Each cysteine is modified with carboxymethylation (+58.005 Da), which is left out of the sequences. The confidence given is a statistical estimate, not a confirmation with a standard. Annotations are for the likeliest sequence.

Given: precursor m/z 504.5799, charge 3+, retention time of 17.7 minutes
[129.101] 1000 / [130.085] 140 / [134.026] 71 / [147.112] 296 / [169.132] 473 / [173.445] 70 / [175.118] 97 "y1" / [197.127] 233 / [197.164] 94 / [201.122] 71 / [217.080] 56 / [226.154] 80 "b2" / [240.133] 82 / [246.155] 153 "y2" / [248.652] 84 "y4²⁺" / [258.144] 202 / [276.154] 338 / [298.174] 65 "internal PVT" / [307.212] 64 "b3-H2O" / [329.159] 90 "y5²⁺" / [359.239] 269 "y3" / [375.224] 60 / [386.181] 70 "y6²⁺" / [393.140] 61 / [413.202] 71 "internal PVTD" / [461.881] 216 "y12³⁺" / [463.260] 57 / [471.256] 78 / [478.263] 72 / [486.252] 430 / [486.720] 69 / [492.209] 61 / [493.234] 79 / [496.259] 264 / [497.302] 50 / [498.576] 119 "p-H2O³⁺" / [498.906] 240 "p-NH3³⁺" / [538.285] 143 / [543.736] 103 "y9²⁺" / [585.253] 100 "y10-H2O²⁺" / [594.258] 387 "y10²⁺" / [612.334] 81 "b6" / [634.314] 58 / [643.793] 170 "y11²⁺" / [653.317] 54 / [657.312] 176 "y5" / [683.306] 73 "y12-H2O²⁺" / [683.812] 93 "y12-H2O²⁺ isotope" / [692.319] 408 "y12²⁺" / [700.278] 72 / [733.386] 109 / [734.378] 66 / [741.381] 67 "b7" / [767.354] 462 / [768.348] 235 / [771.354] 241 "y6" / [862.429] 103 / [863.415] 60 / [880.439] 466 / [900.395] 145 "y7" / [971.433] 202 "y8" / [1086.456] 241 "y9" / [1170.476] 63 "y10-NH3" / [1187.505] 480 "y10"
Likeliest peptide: KPVTDAENCHLAR
Est. probability: 0.99
Molecular formula: C62H102N20O22S
Error: -1.3 ppm
Share of listed intensity explained: 43%
Bond coverage: 12 of 12
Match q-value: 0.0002
Organism: Bos taurus
Measured neutral mass: 1510.718 Da

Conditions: The biological source of the sample is Homo sapiens. Conditions of this sample: strain: adipose-derived mesenchymal stromal cells; material: conditioned medium; treatment: none (resting); extract: proteins retained on 3 kDa filter. Proteolytic enzyme: trypsin. Source instrument: Orbitrap Fusion.